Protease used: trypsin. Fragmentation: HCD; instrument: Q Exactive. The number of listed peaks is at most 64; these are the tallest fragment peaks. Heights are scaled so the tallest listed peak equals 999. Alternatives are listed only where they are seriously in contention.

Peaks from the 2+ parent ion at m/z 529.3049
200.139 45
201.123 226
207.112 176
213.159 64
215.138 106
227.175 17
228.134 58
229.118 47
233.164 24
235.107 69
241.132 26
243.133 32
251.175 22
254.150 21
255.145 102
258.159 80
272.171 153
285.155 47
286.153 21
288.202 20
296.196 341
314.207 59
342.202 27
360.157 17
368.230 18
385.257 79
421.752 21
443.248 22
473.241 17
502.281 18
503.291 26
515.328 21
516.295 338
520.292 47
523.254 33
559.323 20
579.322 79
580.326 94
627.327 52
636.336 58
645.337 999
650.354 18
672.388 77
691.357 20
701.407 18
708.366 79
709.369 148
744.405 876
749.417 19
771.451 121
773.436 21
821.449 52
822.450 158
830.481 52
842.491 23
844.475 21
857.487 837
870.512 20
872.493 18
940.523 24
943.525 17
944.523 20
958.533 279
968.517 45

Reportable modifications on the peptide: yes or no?
Modifications to report: none.

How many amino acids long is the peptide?
Number of residues: 9.

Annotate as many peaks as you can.
y2 = 272.171, y3 = 385.257, y4 = 516.295, y5 = 645.337, y6 = 744.405, y7 = 857.487, y8 = 958.533, b2 = 201.123, b3 = 314.207, y2-17 = 255.145, y3-17 = 368.230, y5-18 = 627.327, y8-18 = 940.523, b3-18 = 296.196, LV internal = 213.159, TL internal = 215.138, VE internal = 229.118, LVE internal = 342.202, VEM internal = 360.157, TLVE internal = 443.248, LVEM internal = 473.241

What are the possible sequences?
VTLVEMLPR
How sure: 99%

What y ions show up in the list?
y2, y3, y4, y5, y6, y7 and y8.

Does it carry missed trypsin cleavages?
Missed sites: 0.

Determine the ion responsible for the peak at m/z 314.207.
At m/z 314.207 the ion is b3, which denotes the first 3 residues (VTL), charge 1+.